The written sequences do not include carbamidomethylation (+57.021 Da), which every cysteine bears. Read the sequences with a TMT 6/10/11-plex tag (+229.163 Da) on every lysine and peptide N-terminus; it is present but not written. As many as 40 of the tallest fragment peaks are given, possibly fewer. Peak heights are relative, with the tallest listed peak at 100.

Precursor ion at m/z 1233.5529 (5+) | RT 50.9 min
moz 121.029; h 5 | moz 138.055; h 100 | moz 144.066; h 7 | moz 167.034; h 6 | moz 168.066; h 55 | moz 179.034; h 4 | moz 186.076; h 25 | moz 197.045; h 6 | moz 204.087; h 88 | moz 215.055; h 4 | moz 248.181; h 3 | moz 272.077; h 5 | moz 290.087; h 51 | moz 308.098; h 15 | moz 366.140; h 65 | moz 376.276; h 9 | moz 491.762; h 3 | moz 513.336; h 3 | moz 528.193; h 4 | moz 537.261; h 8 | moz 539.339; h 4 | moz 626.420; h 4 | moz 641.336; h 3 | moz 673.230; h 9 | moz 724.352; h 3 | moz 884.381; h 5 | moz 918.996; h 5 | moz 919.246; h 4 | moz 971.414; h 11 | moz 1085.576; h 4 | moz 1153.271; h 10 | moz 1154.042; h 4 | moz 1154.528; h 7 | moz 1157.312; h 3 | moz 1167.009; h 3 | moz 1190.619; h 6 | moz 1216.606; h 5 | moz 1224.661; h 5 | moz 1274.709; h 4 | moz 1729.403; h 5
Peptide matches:
#1 GDTHTQILEGLQFNLTQTSEADIHK with an N-glycan of about 2909 Da, composition not settled, 90%
Annotated peaks: y1 376.276 | y2 513.336 | y3 626.420 | b7^2+ 491.762 | b10^2+ 641.336 | oxonium HexNAc fragment 138.055 | oxonium HexNAc fragment 144.066 | oxonium HexNAc-2H2O 168.066 | oxonium HexNAc-H2O 186.076 | oxonium HexNAc 204.087 | oxonium NeuGc-H2O 290.087 | oxonium NeuGc 308.098 | oxonium HexHexNAc 366.140 | oxonium Hex2HexNAc 528.193 | Y0^3+ 1085.576 | Y1^3+ 1153.271 | Y1^2+ 1729.403

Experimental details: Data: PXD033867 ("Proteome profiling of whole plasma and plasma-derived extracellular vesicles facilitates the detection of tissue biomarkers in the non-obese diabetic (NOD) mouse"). The sample was taken from Mus musculus. Conditions of this sample: strain: NOD; fraction: HiRIEF fraction 01. Protease: trypsin. Spectra were recorded on Q Exactive HF using HCD fragmentation.